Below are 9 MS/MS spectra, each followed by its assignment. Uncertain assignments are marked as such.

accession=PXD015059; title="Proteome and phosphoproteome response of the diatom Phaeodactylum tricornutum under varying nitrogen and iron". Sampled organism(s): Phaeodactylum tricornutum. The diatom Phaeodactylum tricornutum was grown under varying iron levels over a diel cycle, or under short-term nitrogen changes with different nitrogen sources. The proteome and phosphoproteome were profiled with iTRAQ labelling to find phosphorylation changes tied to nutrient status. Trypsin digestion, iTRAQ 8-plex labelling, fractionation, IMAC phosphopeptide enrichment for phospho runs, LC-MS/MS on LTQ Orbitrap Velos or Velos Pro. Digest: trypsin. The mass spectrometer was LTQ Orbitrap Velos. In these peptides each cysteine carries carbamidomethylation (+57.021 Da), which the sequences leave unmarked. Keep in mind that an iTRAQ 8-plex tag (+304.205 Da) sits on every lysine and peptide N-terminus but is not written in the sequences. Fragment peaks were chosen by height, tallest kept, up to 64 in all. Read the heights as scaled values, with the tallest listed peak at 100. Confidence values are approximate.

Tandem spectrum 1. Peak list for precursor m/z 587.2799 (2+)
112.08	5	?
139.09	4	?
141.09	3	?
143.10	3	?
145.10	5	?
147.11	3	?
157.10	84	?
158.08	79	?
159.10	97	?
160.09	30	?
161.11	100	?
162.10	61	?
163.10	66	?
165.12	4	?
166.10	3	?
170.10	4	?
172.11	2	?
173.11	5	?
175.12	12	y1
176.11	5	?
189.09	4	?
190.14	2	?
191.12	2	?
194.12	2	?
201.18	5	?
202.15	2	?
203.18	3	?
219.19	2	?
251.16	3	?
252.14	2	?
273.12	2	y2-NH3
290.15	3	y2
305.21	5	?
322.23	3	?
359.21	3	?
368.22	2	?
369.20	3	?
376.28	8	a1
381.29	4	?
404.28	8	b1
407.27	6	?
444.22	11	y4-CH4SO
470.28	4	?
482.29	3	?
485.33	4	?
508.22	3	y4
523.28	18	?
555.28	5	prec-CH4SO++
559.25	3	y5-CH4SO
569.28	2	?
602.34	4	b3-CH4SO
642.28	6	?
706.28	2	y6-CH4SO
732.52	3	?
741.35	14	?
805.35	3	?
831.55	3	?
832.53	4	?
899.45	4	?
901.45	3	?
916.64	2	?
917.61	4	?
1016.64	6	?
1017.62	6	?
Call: VM(ox)DAM(ox)DR
Match confidence: 55%

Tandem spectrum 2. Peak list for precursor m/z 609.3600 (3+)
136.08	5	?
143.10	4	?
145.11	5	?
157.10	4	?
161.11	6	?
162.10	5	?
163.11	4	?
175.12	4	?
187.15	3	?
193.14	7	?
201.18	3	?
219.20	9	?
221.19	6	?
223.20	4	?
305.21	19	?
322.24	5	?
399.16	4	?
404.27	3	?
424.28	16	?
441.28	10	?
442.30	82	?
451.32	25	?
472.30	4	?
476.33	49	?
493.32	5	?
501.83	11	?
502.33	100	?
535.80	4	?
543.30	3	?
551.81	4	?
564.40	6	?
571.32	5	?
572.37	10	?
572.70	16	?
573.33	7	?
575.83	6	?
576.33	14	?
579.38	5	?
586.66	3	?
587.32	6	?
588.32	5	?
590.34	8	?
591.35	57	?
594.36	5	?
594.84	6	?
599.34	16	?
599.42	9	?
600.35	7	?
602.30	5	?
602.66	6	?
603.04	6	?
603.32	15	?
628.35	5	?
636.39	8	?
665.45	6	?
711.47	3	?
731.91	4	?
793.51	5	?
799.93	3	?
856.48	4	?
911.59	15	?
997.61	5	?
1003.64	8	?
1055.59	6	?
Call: unknown

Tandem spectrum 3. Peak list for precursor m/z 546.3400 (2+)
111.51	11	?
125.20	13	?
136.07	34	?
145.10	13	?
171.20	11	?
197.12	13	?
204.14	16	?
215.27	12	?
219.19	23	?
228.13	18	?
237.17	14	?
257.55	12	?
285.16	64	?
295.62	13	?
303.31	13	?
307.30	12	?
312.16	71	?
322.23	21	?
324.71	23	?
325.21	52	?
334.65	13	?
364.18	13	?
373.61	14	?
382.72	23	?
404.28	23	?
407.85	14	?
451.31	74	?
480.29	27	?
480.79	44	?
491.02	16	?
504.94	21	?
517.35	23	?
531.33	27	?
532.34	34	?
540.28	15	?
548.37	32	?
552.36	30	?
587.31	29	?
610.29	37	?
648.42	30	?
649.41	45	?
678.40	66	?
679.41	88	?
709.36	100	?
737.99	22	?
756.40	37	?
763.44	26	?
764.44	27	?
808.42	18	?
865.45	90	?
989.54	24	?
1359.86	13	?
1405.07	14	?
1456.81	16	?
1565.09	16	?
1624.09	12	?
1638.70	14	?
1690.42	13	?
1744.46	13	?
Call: not identified

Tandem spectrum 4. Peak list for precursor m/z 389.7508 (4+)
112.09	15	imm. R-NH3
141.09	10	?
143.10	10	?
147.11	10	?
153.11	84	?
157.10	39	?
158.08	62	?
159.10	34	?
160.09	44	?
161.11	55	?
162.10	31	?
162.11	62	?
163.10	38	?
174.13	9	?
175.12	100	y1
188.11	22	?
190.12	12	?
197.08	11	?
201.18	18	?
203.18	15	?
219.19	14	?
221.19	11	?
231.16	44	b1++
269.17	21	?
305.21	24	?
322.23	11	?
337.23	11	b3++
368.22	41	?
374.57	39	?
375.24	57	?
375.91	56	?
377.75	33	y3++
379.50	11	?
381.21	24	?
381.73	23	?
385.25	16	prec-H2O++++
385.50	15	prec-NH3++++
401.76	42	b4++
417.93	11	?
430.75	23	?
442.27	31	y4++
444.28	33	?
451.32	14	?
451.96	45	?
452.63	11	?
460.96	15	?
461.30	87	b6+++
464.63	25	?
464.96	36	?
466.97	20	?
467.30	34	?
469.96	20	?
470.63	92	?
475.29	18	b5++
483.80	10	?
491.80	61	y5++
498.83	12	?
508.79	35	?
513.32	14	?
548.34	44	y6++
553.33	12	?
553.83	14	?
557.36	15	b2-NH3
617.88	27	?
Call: RIVEFKR
Match confidence: 80%

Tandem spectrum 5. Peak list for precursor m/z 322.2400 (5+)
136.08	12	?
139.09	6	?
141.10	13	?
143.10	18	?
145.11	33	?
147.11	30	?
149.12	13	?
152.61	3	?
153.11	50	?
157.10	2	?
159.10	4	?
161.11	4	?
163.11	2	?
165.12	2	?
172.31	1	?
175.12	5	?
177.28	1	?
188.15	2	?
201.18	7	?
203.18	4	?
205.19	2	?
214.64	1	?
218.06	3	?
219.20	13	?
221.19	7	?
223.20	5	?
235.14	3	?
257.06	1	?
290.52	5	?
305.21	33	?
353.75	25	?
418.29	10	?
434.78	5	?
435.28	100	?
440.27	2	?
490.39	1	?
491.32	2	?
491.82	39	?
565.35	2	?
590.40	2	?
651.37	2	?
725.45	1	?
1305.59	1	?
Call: no reliable match

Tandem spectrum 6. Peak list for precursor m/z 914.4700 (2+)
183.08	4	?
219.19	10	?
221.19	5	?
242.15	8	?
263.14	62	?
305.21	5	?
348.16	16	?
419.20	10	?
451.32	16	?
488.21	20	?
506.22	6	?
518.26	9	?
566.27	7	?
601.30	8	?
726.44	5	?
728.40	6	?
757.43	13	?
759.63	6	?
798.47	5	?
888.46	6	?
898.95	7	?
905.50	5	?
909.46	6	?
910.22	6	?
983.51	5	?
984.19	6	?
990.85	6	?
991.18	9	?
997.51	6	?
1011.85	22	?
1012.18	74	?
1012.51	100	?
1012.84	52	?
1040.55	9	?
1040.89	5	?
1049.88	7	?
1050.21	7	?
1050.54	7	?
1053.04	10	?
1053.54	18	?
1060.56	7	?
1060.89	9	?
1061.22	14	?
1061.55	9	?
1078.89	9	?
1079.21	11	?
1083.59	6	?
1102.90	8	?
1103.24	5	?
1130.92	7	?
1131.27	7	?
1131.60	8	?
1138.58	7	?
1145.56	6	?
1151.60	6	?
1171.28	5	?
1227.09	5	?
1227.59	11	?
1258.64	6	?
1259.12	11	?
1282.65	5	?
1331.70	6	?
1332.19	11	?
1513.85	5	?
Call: not identified

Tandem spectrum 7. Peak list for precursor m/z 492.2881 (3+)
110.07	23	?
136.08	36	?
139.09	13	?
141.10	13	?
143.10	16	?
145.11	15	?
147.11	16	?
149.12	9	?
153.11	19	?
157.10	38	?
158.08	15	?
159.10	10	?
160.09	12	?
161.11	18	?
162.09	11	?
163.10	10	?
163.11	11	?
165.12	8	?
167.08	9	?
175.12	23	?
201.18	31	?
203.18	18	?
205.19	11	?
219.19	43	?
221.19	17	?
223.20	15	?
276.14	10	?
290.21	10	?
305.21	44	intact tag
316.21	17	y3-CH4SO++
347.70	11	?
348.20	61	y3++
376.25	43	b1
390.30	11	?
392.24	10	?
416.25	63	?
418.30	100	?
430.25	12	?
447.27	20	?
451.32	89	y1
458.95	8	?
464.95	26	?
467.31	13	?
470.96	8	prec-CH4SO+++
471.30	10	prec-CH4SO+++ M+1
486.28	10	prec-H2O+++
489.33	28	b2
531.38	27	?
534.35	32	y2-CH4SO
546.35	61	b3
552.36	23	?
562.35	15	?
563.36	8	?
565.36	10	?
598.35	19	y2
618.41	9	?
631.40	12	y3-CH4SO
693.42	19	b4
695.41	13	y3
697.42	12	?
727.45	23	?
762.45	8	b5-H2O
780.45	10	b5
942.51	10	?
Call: ALGFSPM(ox)K
Match confidence: 95%
Elemental formula: C53[13C]14H111N15[15N]2O17S
Mass error: -3.4 ppm
Share of listed intensity explained: 35%
From protein: Peptidase M20 dimerisation domain-containing protein (PHATRDRAFT_15083, B7G6X1)
Order not shown by the fragments: none

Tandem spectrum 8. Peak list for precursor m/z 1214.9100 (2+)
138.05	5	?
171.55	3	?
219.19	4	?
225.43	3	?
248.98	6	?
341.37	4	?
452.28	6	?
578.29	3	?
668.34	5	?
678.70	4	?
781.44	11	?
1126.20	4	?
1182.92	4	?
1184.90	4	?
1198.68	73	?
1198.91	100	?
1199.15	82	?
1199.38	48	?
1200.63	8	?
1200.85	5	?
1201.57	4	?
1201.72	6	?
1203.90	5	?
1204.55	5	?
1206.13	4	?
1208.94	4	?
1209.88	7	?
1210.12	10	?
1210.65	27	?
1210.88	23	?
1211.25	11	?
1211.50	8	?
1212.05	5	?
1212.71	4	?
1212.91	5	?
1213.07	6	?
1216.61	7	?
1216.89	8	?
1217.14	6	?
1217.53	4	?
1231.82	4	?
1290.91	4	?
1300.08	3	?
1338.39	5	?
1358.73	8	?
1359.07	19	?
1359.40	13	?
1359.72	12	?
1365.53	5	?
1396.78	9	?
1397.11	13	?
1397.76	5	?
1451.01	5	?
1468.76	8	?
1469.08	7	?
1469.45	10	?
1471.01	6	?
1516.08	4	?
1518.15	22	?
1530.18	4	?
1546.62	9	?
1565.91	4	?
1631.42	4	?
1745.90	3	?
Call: not identified

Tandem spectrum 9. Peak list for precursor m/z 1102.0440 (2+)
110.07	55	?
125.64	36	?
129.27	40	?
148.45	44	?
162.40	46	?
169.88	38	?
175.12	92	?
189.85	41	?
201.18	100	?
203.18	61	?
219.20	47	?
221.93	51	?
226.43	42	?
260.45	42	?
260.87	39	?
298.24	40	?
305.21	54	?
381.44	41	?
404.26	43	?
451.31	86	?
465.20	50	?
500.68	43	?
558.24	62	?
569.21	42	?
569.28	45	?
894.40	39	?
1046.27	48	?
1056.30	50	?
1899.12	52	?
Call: no peptide assigned